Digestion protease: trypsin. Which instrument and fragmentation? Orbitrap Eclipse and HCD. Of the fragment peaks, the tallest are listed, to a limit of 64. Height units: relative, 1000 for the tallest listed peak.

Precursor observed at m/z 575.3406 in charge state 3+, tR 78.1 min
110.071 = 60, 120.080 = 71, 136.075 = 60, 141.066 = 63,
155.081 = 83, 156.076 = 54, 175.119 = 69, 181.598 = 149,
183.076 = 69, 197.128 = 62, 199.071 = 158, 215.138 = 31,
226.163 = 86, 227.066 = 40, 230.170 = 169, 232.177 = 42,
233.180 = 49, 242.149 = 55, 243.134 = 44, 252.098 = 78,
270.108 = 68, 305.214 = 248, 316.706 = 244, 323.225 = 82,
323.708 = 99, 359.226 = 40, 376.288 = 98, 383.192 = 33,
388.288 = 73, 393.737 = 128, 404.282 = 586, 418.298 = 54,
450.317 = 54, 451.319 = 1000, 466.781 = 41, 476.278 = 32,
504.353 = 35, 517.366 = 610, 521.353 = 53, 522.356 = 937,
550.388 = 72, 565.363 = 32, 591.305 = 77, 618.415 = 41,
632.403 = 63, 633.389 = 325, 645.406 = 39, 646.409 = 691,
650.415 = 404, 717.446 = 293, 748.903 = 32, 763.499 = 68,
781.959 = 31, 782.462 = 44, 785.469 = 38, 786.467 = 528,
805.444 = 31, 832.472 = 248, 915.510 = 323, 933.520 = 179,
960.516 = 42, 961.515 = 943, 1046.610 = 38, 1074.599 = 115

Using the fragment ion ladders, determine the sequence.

Neutral precursor mass: 1723.000 Da, from m/z 575.3406 at charge 3+.

Reading the y ions from the C-terminus, with water plus a proton (19.018) as the start:
y1 451.319: +432.301 = K(+304.21)
y2 522.356: +71.037 = A
y3 650.415: +128.059 = Q
y4 763.499: +113.084 = L/I
From the last y ion up to MH+: 960.51 = a stretch that the mass alone does not identify

b series, read from the N-terminus, starting from a proton (1.007):
b1 404.282: +403.275 = V with the terminal +304.21
b2 517.366: +113.084 = L/I
b3 646.409: +129.043 = E
b4 717.446: +71.037 = A
b5 832.472: +115.026 = maybe D
b6 961.515: +129.043 = E
b7 1074.599: +113.084 = L/I
End of the b ladder to MH+ - H2O: 631.40 = a stretch that the mass alone does not identify

Sequence with mass gaps: (+304.21)-VLEA[gap 115.026]ELQAK(+304.21). Mass does not tell L from I, so L stands for either.

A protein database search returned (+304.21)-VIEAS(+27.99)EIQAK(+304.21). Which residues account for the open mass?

S(+27.99) weighs 115.027, for the gap of 115.026.
The peptide's calculated mass is 1723.001 Da.

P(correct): 90%
Interpreted peaks: 451.32 y1; 961.52 b6; 522.36 y2; 646.41 b3; 517.37 b2; 404.28 b1; 650.42 y3; 633.39 y3-NH3; 717.45 b4; 305.21 tag ion; 832.47 b5; 933.52 a6; 1074.60 b7; 376.29 a1; 226.16 y1²⁺; 763.50 y4; 632.40 y3-H2O; 242.15 IQ internal; 243.13 IE internal; 618.42 a3; 1046.61 a7; 215.14 IE-CO internal